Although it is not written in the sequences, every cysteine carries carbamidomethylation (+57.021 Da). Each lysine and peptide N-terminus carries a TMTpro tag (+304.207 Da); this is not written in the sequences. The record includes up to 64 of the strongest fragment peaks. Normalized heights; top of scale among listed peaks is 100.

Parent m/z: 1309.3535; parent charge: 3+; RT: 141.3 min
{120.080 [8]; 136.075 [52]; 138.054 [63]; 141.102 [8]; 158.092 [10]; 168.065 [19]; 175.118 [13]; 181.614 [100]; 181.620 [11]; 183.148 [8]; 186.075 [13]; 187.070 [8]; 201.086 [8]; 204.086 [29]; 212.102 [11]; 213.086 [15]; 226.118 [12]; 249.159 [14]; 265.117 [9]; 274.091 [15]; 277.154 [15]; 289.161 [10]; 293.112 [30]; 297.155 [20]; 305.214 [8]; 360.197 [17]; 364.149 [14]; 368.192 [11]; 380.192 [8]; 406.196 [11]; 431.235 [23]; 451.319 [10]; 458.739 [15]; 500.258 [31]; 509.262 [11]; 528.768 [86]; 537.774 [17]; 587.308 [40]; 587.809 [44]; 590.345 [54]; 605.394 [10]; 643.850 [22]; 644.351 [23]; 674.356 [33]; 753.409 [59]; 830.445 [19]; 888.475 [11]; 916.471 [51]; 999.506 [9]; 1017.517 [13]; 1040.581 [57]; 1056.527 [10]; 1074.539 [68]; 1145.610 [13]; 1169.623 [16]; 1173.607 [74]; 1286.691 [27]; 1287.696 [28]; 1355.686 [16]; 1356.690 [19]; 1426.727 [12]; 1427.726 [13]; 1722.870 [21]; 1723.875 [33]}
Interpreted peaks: 1173.607 is b8; 1074.539 is b7; 753.409 is b4; 1040.581 is y12; 590.345 is b3; 136.075 is immonium Y; 916.471 is b5; 674.356 is y8; 1723.875 is y19 isotope; 293.112 is YE internal; 1287.696 is b9 isotope; 1286.691 is b9; 431.235 is y5; 1722.870 is y19; 297.155 is PAQ internal; 830.445 is y10; 1356.690 is y15 isotope; 360.197 is y4; 1355.686 is y15; 1169.623 is y13; 277.154 is IY internal; 364.149 is YEA internal; 249.159 is IY-CO internal; 175.118 is y1; 1145.610 is a8; 1017.517 is b6; 1427.726 is y16 isotope; 1426.727 is y16; 406.196 is IYE internal; 368.192 is PAQA internal; 888.475 is a5; 1056.527 is b7-H2O; 289.161 is y3; 158.092 is y1-NH3; 999.506 is b6-H2O; 265.117 is YT internal; 305.214 is cleaved tag; 187.070 is GE internal; 201.086 is EA internal
Peptide matches:
* GLDYYTGVIYEAVLLQTPAQAGEEPLGVGSVAAGGR	99%
Modified residues: only the fixed ones
Calculated mass: 3925.0434 Da
Precursor mass error: -1.2 ppm
Backbone bonds with an ion: 18 of 35
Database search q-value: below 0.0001
From protein: Histidine--tRNA ligase, cytoplasmic (HARS1, P12081)
Protein positions: 327-362
Protein's organism: Homo sapiens
Observed mass: 3925.039 Da

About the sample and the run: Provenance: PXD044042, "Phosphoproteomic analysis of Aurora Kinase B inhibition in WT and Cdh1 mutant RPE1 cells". Sample origin: Homo sapiens. Sample details: strain: RPE1; material: cells; tmt mix: wild type and Cdh1 mutant, barasertib and untreated. enzyme=trypsin. Note that the data were acquired on Orbitrap Eclipse with HCD fragmentation.